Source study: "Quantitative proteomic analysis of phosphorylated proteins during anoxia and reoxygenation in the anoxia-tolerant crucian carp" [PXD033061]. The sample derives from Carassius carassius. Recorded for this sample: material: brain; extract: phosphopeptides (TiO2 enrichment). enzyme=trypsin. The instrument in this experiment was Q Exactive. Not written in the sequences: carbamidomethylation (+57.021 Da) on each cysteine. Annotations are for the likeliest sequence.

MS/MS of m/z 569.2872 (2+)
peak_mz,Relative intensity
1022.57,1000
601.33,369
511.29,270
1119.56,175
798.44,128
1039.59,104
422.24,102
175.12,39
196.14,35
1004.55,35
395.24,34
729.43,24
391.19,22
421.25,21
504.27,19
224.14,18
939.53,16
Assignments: y1 (175.12), y3 (391.19), y4 (504.27), y5 (601.33), y6 (729.43), y7-H3PO4 (798.44), b2-H2O (224.14)
Peptide call: QLS(ph)KPLSER
Certainty: 0.99
Elemental formula: C45H81N14O18P
Mass error: +0.7 ppm
Backbone bonds with an ion: 5 of 8
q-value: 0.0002
Observed mass: 1136.560 Da
Stretches of unproven order: Q1-S3, S7-E8